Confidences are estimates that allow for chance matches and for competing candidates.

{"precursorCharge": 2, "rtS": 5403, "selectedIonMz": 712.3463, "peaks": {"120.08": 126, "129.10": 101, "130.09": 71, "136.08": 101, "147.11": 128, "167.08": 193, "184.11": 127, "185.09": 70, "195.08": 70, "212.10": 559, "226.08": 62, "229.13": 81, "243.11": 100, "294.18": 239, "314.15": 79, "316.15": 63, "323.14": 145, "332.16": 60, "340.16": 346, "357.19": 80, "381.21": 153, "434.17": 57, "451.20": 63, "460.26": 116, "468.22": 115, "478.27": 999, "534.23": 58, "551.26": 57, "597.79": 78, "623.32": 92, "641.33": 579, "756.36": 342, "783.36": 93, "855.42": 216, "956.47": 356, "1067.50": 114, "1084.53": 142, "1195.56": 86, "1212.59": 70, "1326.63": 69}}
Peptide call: PNQQTVDYPSFK
Assignment confidence: almost certain, 99%
Lower-ranked matches: none in contention
Chemical formula: C64H94N16O21
Calculated monoisotopic mass: 1422.6779 Da
Error: +0.1 ppm
Share of listed intensity explained: 95%
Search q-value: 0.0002
Specificity: one end was not made by the enzyme
Order taken from the database: none
Assigned peaks: Imm-F = 120.08, y1-H2O = 129.10, y1-NH3 = 130.09, Imm-Y = 136.08, y1 = 147.11, int. PS-H2O = 167.08, a2 = 184.11, int. PS = 185.09, b2-NH3 = 195.08, b2 = 212.10, int. NQ = 243.11, y2 = 294.18, int. PSF-H2O = 314.15, int. TVD = 316.15, b3-NH3 = 323.14, int. PSF = 332.16, b3 = 340.16, y3 = 381.21, b4-NH3 = 451.20, y4-H2O = 460.26, b4 = 468.22, y4 = 478.27, b5-H2O = 551.26, y10-H2O^2 = 597.79, y5-H2O = 623.32, y5 = 641.33, y6 = 756.36, b7 = 783.36, y7 = 855.42, y8 = 956.47, y9-NH3 = 1067.50, y9 = 1084.53, y10-NH3 = 1195.56, y10 = 1212.59, y11 = 1326.63

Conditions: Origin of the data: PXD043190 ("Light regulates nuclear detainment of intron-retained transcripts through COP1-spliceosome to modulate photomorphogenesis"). Material from Arabidopsis thaliana was analysed. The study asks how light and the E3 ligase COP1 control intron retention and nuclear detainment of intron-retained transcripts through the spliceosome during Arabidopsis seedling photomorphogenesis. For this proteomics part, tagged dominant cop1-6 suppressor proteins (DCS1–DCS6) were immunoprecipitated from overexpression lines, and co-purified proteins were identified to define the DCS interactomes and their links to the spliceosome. The sample: genotype: DCS2 overexpression (YFP tag); treatment: immunoprecipitation bait DCS2 (YFP tag). Protein digestion was performed with trypsin. The mass spectrometer used was Orbitrap Fusion, with HCD as the fragmentation method.